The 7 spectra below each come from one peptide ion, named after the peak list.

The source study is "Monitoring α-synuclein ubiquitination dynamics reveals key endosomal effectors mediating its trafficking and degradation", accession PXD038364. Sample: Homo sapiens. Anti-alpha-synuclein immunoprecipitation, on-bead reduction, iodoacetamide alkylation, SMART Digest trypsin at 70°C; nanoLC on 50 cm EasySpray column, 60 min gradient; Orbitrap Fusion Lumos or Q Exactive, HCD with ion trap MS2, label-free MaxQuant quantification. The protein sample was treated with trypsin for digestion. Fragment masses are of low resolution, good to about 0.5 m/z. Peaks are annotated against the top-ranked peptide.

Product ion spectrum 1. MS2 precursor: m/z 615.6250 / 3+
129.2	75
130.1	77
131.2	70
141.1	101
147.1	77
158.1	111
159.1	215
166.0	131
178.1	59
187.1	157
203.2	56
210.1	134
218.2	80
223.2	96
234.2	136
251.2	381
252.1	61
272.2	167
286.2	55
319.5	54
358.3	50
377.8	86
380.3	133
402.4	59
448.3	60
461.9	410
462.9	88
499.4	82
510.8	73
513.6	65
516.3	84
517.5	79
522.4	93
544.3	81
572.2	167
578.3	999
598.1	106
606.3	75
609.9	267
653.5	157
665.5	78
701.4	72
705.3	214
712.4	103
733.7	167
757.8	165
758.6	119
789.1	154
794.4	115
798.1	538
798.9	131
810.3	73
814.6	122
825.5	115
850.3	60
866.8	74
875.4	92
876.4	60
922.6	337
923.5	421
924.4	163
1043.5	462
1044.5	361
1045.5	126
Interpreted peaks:
147.1,y1 +K
218.2,y2 +A
402.4,y4 +AL
516.3,y5 +N
653.5,y6 +H
377.8,y7^2 +T
825.5,y8 +A
922.6,y9 +P
461.9,y9^2
705.3,y12^2 +C[+125.0477]EE
733.7,y13^2 +G
798.1,y14^2 +E
578.3,y15^3 +H
251.2,b2 +IH
380.3,b3 +E
794.4,b6 +GC[+125.0477]E
923.5,b7 +E
510.8,b8^2 +P
757.8,b13^2
814.6,b14^2 +L
129.2,y1-H2O
130.1,y1-NH3
499.4,y5-NH3
789.1,y14-H2O^2
223.2,a2
609.9,precursor-H2O^3
924.4,b7 isotope
Best candidate: IHEGC[+125.0477]EEPATHNALAK [fairly high]

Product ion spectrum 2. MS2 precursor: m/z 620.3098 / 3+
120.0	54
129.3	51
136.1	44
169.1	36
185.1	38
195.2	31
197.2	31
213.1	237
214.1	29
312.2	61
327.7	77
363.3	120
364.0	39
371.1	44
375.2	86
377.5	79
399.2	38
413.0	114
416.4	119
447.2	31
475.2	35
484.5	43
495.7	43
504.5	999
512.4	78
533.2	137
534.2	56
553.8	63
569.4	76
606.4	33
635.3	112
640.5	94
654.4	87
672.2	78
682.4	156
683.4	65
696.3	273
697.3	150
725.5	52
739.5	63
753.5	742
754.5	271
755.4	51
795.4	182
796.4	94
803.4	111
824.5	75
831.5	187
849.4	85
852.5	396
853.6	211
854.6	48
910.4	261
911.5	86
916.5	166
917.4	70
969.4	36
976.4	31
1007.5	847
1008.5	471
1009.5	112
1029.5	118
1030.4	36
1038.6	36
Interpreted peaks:
375.2,y2 +C[+125.0477]K
533.2,y4 +SA
696.3,y5 +Y
795.4,y6 +V
910.4,y7 +D
1007.5,y8 +P
504.5,y8^2
553.8,y9^2 +V
399.2,b4
512.4,b5 +I
569.4,b6 +G
682.4,b7 +I
753.5,b8 +A
852.5,b9 +V
475.2,b10^2 +P
654.4,a7
120.0,immonium F
136.1,immonium Y
534.2,y4 isotope
683.4,b7 isotope
697.3,y5 isotope
754.5,b8 isotope
796.4,y6 isotope
853.6,b9 isotope
911.5,y7 isotope
1008.5,y8 isotope
Best candidate: GFGHIGIAVPDVYSAC[+125.0477]K [fairly high]

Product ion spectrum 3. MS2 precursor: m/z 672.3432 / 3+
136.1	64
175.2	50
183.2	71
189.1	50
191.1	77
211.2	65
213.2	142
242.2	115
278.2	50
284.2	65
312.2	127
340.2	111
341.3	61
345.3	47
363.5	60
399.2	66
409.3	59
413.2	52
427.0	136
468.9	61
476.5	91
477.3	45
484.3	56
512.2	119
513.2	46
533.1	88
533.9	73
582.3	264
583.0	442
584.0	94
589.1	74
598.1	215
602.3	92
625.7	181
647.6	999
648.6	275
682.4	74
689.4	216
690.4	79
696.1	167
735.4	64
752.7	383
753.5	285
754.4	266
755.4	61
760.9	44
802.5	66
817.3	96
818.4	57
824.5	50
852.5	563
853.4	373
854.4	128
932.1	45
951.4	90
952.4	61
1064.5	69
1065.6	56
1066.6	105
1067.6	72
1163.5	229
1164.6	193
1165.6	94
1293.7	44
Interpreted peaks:
175.2,y1 +R
602.3,y4 +AC[+125.0477]K
689.4,y5 +S
345.3,y5^2
852.5,y6 +Y
951.4,y7 +V
476.5,y7^2
1066.6,y8 +D
1163.5,y9 +P
752.7,y13^2
399.2,b4
512.2,b5 +I
682.4,b7 +GI
753.5,b8 +A
1064.5,b11 +VPD
533.1,b11^2
647.6,y17-H2O^3
735.4,b8-H2O
484.3,a5
427.0,b9^2 or y6^2
582.3,y9^2 or b12^2
136.1,immonium Y
513.2,b5 isotope
690.4,y5 isotope
853.4,y6 isotope
952.4,y7 isotope
1065.6,b11 isotope
1067.6,y8 isotope
1164.6,y9 isotope
Best candidate: GFGHIGIAVPDVYSAC[+125.0477]KR [fairly high]

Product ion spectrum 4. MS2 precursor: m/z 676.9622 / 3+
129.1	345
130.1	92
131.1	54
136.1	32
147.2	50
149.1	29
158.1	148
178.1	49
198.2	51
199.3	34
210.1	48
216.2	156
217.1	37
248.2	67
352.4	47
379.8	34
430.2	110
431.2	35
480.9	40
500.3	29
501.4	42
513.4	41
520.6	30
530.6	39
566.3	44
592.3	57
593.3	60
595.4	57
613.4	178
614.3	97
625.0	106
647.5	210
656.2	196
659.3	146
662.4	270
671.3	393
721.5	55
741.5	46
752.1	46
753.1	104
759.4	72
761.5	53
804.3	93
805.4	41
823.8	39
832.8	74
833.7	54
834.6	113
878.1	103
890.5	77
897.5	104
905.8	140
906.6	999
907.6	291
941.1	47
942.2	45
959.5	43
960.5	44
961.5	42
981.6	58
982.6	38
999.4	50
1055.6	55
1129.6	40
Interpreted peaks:
147.2,y1 +K
513.4,y5
741.5,y7 +ID
999.4,y9 +EE
500.3,y9^2
613.4,y11^2 +PE
566.3,b4
804.3,b6 +HT
430.2,b10^3
878.1,b14^2
906.6,b15^2 +G
129.1,y1-H2O
897.5,b15-H2O^2
671.3,precursor-H2O^3
805.4,b6 isotope
Best candidate: C[+125.0477]HAEHTPEEEIDHTGAK [fairly high]

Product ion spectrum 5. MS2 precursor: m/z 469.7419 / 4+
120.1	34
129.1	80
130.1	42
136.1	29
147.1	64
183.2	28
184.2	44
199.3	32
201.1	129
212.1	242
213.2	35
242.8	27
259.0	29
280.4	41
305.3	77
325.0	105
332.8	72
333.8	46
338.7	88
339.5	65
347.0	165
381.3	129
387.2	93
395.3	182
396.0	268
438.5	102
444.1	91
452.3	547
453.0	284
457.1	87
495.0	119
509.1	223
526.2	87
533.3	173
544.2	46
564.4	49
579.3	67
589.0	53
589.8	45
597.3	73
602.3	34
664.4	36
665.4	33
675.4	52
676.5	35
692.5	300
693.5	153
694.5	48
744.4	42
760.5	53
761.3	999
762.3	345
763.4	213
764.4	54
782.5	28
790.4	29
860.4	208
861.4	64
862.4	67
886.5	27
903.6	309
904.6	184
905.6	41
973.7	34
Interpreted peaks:
147.1,y1 +K
305.3,y3 +SA
533.3,y4 +C[+125.0477]
761.3,y5 +C[+125.0477]
381.3,y5^2
860.4,y6 +V
544.2,y8^2 +NL
579.3,b5
692.5,b6 +L
347.0,b6^2
395.3,b7^2 +P
903.6,b8 +N
452.3,b8^2
509.1,b9^2 +L
129.1,y1-H2O
201.1,y2-NH3
183.2,b2-NH3
675.4,b6-NH3
886.5,b8-NH3
693.5,b6 isotope
762.3,y5 isotope
861.4,y6 isotope
904.6,b8 isotope
Best candidate: KAHEILPNLVC[+125.0477]C[+125.0477]SAK [fairly high]

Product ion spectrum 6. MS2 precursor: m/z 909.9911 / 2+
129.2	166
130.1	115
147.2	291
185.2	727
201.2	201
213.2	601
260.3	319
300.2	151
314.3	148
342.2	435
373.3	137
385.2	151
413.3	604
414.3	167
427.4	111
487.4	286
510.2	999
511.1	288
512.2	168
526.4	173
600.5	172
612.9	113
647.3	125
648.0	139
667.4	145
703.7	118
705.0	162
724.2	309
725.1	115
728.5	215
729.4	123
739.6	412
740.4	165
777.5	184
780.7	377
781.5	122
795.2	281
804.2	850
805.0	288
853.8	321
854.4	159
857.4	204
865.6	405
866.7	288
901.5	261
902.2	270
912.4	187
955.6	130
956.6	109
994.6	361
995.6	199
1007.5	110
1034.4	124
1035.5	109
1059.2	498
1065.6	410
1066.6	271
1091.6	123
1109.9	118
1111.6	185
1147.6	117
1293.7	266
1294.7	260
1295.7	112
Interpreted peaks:
147.2,y1 +K
260.3,y2 +I
373.3,y3 +L
487.4,y4 +N
600.5,y5 +I
728.5,y6 +Q
865.6,y7 +H
994.6,y8 +E
1065.6,y9 +A
1293.7,y10 +C[+125.0477]
647.3,y10^2
739.6,y12^2 +AL
804.2,y13^2 +E
853.8,y14^2 +V
213.2,b2 +LV
342.2,b3 +E
413.3,b4 +A
526.4,b5 +L
1091.6,b9
724.2,b12^2 +QIN
780.7,b13^2 +L
129.2,y1-H2O
185.2,a2
314.3,a3
414.3,b4 isotope
729.4,y6 isotope
866.7,y7 isotope
995.6,y8 isotope
1066.6,y9 isotope
1294.7,y10 isotope
Best candidate: LVEALC[+125.0477]AEHQINLIK [fairly high]

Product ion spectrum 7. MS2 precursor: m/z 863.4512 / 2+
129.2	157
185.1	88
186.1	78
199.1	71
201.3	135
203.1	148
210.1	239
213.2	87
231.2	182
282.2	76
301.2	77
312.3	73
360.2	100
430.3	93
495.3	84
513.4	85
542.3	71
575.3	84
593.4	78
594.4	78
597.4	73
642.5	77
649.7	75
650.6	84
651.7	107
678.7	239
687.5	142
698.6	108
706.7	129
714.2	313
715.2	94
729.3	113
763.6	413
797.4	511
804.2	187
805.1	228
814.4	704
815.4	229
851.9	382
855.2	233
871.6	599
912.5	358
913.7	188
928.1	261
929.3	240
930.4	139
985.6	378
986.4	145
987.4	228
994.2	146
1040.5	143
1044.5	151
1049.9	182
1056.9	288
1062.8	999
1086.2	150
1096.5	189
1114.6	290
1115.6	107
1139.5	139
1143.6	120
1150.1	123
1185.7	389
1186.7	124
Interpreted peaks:
814.4,y6
1114.6,y9 +GKD
1185.7,y10 +A
593.4,y10^2
649.7,y11^2 +L
714.2,y13^2 +AG
763.6,y14^2 +V
201.3,b2 +VT
797.4,b9
912.5,b10 +D
1040.5,y8-NH3
1096.5,y9-H2O
282.2,b3-H2O
513.4,a6
815.4,y6 isotope
1115.6,y9 isotope
1186.7,y10 isotope
Best candidate: VTVAGLAGKDPVQC[+125.0477]SR [fairly high]